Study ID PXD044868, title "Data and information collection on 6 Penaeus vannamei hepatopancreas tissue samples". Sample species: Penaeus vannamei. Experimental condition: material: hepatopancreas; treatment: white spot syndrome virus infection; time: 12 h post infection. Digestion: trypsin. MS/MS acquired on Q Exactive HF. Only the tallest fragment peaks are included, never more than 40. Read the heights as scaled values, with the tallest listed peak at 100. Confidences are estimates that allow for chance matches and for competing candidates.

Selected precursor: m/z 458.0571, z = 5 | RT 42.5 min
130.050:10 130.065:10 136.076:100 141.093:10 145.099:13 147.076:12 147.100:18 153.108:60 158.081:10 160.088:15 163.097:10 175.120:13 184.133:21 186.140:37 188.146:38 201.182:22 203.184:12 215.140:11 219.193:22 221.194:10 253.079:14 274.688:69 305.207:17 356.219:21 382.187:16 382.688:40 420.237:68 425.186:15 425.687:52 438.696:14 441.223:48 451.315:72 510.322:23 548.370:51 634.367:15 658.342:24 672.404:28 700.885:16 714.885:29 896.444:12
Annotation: imm Y = 136.076, y2^2 = 274.688, b1 = 420.237, y1 = 451.315, y2 = 548.370, b9^2 = 658.342, b10^2 = 714.885
Possible peptides: {"[+304.2054]-DIDGEERPVLYFPK[+304.2054]": "90%"}
Mods: an iTRAQ 8-plex tag on the N-terminus and an iTRAQ 8-plex tag on K14; Molecular formula: C91[13C]14H164N24[15N]2O30; Theoretical neutral mass: 2285.2517 Da; Mass error: -1.1 ppm; Intensity explained: 38%; Bonds covered: 5 of 13